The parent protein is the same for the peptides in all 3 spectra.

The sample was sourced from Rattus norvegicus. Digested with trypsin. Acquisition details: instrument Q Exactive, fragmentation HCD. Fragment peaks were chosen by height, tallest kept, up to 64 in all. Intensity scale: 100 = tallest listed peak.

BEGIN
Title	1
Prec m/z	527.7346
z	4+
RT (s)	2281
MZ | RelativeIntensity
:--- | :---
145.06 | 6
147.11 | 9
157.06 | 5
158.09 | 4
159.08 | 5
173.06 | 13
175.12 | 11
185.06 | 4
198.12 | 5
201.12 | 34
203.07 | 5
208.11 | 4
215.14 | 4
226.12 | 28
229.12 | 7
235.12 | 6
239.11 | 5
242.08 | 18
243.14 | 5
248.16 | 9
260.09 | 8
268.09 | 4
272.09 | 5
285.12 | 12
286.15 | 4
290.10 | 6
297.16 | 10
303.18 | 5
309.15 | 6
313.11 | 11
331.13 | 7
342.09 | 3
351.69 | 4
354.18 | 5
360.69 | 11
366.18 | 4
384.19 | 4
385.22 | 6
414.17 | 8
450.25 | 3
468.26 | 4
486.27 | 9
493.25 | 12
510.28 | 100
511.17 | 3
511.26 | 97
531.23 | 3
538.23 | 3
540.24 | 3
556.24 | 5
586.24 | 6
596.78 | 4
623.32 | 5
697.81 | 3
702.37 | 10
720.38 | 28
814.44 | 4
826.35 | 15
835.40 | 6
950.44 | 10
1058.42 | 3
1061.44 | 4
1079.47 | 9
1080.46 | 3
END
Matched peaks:
145.06 → a2
147.11 → y1
173.06 → b2
242.08 → b3-H2O
248.16 → y2
260.09 → b3
272.09 → internal SSD-H2O
290.10 → internal SSD
297.16 → internal APQ
313.11 → b4-H2O
331.13 → b4
351.69 → y6-H2O^2
360.69 → y6^2
384.19 → internal SAPQ
385.22 → y3
468.26 → y4-H2O
486.27 → y4
531.23 → y9-H2O^2
538.23 → b6-H2O
540.24 → y9^2
556.24 → b6
586.24 → internal PQASSD
596.78 → y10^2
623.32 → y5
697.81 → y12^2
702.37 → y6-H2O
720.38 → y6
835.40 → y7
950.44 → y8
1079.47 → y9
Rank 1: GDSAPQASSDLEDDPHTHTK - 99%

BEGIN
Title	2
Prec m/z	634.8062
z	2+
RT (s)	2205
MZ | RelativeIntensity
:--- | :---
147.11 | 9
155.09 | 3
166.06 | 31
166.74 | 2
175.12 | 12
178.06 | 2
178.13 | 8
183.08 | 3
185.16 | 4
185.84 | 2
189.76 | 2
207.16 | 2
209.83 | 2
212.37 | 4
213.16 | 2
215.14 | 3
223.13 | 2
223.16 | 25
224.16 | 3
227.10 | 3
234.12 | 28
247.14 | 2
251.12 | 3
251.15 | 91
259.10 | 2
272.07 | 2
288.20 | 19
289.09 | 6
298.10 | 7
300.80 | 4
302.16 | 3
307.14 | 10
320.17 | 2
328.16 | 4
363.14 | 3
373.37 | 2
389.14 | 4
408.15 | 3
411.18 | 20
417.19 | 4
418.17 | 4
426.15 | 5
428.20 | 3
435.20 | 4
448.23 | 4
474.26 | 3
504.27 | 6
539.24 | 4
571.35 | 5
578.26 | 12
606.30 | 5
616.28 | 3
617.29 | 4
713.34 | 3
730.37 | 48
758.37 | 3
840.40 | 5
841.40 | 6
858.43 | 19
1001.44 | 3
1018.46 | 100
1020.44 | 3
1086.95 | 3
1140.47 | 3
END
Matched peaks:
175.12 → y1
223.16 → a2
224.16 → a2 13C
227.10 → internal PE
251.15 → b2
288.20 → y2
289.09 → internal C[+57.0215]Q
298.10 → internal HC[+57.0215]
411.18 → b3
418.17 → b7-NH3^2
426.15 → internal HC[+57.0215]Q
504.27 → y4
539.24 → b4
578.26 → y9^2
713.34 → y6-NH3
730.37 → y6
841.40 → y7-NH3
858.43 → y7
1001.44 → y8-NH3
1018.46 → y8
Rank 1: LHC[+57.0215]QPESELR - 99%

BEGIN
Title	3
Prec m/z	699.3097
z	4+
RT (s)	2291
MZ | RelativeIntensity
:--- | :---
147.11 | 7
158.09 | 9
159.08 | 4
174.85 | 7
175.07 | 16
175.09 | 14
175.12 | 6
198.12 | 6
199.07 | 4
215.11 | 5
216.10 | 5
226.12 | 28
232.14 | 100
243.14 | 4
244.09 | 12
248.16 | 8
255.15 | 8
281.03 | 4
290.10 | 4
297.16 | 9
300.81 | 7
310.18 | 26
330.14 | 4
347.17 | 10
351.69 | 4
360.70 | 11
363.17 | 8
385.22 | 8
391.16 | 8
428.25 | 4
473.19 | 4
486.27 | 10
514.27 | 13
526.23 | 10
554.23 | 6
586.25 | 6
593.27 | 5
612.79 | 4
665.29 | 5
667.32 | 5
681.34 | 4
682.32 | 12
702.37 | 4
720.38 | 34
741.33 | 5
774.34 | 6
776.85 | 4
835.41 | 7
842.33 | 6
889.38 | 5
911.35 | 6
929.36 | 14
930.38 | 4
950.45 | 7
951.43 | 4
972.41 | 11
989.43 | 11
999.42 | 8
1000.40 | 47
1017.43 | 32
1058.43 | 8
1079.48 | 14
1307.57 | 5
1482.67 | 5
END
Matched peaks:
147.11 → y1
216.10 → a2
244.09 → b2
248.16 → y2
290.10 → internal SSD
297.16 → internal APQ
351.69 → y6-H2O^2
360.70 → y6^2
385.22 → y3
473.19 → internal DLED
486.27 → y4
586.25 → internal PQASSD
593.27 → y16^3
702.37 → y6-H2O
720.38 → y6
741.33 → y13^2
776.85 → y14^2
835.41 → y7
842.33 → b8-NH3
889.38 → y25^3
929.36 → b9-NH3
950.45 → y8
989.43 → a10
999.42 → b10-H2O
1000.40 → b10-NH3
1017.43 → b10
1079.48 → y9
1307.57 → y11
Rank 1: QDASERGDSAPQASSDLEDDPHTHTK - 99%

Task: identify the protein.
2-oxo-4-hydroxy-4-carboxy-5-ureidoimidazoline decarboxylase (Urad, M0RCU5).

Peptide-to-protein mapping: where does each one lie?
LHCQPESELR (139-148), QDASERGDSAPQASSDLEDDPHTHTK (185-210), GDSAPQASSDLEDDPHTHTK (191-210).

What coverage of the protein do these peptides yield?
Coverage 17% (36/214 residues).